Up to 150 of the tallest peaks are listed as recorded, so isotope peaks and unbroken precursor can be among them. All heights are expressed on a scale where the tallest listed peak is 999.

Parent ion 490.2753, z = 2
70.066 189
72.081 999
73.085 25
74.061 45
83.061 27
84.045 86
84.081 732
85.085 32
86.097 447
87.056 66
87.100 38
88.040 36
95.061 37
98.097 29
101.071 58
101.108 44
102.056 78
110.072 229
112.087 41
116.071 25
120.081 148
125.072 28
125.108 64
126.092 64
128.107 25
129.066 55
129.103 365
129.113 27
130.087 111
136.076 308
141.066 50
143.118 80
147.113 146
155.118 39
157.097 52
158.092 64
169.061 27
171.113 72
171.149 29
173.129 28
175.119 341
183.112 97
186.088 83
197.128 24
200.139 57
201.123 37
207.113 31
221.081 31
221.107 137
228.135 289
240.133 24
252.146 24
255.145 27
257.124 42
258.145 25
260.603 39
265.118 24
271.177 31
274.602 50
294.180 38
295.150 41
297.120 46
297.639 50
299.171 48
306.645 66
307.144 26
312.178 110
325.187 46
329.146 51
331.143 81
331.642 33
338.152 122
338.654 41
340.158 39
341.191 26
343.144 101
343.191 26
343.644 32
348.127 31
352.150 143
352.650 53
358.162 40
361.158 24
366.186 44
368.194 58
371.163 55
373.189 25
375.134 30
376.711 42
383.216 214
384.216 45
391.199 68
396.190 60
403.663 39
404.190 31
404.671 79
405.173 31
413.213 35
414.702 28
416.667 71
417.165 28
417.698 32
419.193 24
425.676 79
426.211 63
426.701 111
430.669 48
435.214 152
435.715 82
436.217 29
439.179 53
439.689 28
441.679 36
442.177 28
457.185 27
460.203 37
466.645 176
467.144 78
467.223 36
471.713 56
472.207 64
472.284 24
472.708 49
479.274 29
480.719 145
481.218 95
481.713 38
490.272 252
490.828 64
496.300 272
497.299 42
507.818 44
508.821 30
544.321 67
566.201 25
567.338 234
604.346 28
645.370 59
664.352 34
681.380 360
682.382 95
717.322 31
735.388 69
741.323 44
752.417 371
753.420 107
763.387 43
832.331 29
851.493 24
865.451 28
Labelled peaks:
72.081 → immonium V
73.085 → immonium V isotope
86.097 → immonium L/I
87.056 → immonium N
87.100 → immonium L/I isotope
101.071 → a2
110.072 → immonium H
112.087 → immonium R-NH3
129.066 → b2
129.103 → GV-CO internal
129.113 → immonium R
143.118 → VA-CO internal
157.097 → GV internal
158.092 → y1-NH3
171.113 → VA internal
175.119 → y1
186.088 → AN internal
200.139 → a3
228.135 → b3
257.124 → ANA internal
271.177 → a4
295.150 → y2-NH3
299.171 → b4
312.178 → y2
341.191 → y6^2
366.186 → y3-NH3
376.711 → y7^2
383.216 → y3
384.216 → y3 isotope
396.190 → b5-NH3
413.213 → b5
467.223 → b6-NH3
479.274 → y4-NH3
490.272 → parent^2
496.300 → y4
497.299 → y4 isotope
567.338 → y5
664.352 → y6-NH3
681.380 → y6
682.382 → y6 isotope
735.388 → y7-NH3
752.417 → y7
753.420 → y7 isotope
851.493 → y8
Proposed sequence: AGVANALAHR
How sure: firm
Chemical formula: C41H70N16O12 | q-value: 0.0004 | Protein: Hemoglobin subunit beta (HBB, P02070) | Protein positions: 134-143 | Organism: Bos taurus

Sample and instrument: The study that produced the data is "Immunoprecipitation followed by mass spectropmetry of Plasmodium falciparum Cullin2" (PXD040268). The sample is from Plasmodium falciparum 3D7. Experimental condition: material: asexual blood-stage parasites (saponin-isolated); genotype: PfCullin-2-cDDHA knock-in (HA-tagged); treatment: bait PfCullin-2-HA; extract: anti-HA immunoprecipitate. Protease used: trypsin. Spectra from Q Exactive HF, fragmentation method HCD.